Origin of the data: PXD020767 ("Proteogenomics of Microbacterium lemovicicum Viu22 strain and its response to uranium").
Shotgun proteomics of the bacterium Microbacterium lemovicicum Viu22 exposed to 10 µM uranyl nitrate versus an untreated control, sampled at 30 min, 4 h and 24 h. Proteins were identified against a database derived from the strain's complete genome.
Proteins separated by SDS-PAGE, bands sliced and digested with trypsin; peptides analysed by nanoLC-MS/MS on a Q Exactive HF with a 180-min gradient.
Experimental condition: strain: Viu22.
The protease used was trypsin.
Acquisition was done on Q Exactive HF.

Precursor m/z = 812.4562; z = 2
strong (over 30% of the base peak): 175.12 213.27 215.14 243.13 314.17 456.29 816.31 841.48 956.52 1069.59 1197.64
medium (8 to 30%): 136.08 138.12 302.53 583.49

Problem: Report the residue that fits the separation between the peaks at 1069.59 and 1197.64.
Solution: The peaks are 128.05 apart, matching glutamine (Q) with residue mass 128.06.

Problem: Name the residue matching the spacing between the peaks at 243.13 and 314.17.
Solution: The two peaks differ by 71.04; this matches alanine (A), residue mass 71.04.

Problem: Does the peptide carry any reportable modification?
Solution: No, there is none to report.

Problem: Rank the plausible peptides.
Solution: ELALQIDGTVQPIAR (confidence 99%)

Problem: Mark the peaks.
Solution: {"175.12": "y1+ +R", "456.29": "y4+ +PIA", "841.48": "y8+", "956.52": "y9+ +D", "1069.59": "y10+ +I", "1197.64": "y11+ +Q", "243.13": "b2+ +EL", "314.17": "b3+ +A", "215.14": "a2+"}